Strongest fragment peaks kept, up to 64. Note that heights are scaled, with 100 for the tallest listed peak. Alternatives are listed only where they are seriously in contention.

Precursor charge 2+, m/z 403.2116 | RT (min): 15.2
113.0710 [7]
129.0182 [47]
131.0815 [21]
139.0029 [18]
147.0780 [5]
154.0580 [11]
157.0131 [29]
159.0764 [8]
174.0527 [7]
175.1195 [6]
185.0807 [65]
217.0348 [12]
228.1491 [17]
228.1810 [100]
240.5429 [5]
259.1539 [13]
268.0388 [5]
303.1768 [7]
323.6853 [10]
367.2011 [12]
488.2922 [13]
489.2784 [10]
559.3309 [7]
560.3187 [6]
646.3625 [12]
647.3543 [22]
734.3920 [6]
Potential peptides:
1. ASSAK(cm)QR (likely, 75%)
2. none of these (long shot, 25%)
Precursor neutral mass: 804.409 Da
Peak annotations: 131.0815: a2; 159.0764: b2; 175.1195: y1; 303.1768: y2; 489.2784: y3; 560.3187: y4; 647.3543: y5; 734.3920: y6

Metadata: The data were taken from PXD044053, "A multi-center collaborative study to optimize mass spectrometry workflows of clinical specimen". Sampled organism(s): Homo sapiens. The proteins had been digested by trypsin. Note that fragmentation was by HCD.